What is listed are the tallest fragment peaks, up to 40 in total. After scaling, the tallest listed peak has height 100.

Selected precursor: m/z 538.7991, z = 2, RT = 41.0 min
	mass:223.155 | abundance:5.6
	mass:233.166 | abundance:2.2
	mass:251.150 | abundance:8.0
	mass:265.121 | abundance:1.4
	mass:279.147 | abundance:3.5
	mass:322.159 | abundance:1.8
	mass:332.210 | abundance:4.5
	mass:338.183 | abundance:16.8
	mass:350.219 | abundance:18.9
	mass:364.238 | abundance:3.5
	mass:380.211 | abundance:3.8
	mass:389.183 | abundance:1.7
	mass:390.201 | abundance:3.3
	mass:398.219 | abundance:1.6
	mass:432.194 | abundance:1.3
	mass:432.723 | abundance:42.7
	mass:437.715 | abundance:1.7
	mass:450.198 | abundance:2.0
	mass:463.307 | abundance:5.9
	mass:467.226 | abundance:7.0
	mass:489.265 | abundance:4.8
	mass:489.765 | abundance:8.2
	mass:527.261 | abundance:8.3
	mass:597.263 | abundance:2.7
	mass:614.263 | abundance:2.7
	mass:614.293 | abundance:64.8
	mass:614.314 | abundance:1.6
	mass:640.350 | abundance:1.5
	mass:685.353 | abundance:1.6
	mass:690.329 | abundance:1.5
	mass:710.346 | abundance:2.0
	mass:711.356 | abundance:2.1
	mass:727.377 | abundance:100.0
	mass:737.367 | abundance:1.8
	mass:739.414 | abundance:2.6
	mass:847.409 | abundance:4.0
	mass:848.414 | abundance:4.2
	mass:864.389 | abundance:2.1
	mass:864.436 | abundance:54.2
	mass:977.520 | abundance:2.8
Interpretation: VIHLFEYR
Confidence: high
Formula: C52H77N13O12; Precursor mass error: +2.0 ppm; Explained intensity: 90%; Bond coverage: 6 of 7; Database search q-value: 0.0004; Neutral mass: 1075.584 Da
Annotation:
	mass:223.155 | abundance:5.6 | ann:internal IH-CO
	mass:233.166 | abundance:2.2 | ann:unknown
	mass:251.150 | abundance:8.0 | ann:internal IH
	mass:265.121 | abundance:1.4 | ann:unknown
	mass:279.147 | abundance:3.5 | ann:unknown
	mass:322.159 | abundance:1.8 | ann:unknown
	mass:332.210 | abundance:4.5 | ann:b3-H2O
	mass:338.183 | abundance:16.8 | ann:y2
	mass:350.219 | abundance:18.9 | ann:b3
	mass:364.238 | abundance:3.5 | ann:internal IHL
	mass:380.211 | abundance:3.8 | ann:unknown
	mass:389.183 | abundance:1.7 | ann:unknown
	mass:390.201 | abundance:3.3 | ann:internal LFE
	mass:398.219 | abundance:1.6 | ann:internal HLF
	mass:432.194 | abundance:1.3 | ann:unknown
	mass:432.723 | abundance:42.7 | ann:y6++
	mass:437.715 | abundance:1.7 | ann:unknown
	mass:450.198 | abundance:2.0 | ann:y3-NH3
	mass:463.307 | abundance:5.9 | ann:b4
	mass:467.226 | abundance:7.0 | ann:y3
	mass:489.265 | abundance:4.8 | ann:y7++
	mass:489.765 | abundance:8.2 | ann:unknown
	mass:527.261 | abundance:8.3 | ann:internal HLFE
	mass:597.263 | abundance:2.7 | ann:y4-NH3
	mass:614.263 | abundance:2.7 | ann:unknown
	mass:614.293 | abundance:64.8 | ann:y4
	mass:614.314 | abundance:1.6 | ann:unknown
	mass:640.350 | abundance:1.5 | ann:unknown
	mass:685.353 | abundance:1.6 | ann:unknown
	mass:690.329 | abundance:1.5 | ann:unknown
	mass:710.346 | abundance:2.0 | ann:y5-NH3
	mass:711.356 | abundance:2.1 | ann:unknown
	mass:727.377 | abundance:100.0 | ann:y5
	mass:737.367 | abundance:1.8 | ann:unknown
	mass:739.414 | abundance:2.6 | ann:b6
	mass:847.409 | abundance:4.0 | ann:y6-NH3
	mass:848.414 | abundance:4.2 | ann:y6-NH3 isotope
	mass:864.389 | abundance:2.1 | ann:unknown
	mass:864.436 | abundance:54.2 | ann:y6
	mass:977.520 | abundance:2.8 | ann:y7

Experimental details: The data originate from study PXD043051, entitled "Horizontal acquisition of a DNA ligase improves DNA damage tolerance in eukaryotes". The sample is from Adineta vaga. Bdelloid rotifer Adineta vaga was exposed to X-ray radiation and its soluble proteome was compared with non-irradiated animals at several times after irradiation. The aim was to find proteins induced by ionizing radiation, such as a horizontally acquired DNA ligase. Conditions of this sample: material: whole animal soluble protein extract. enzyme=trypsin. These spectra were measured on timsTOF Pro.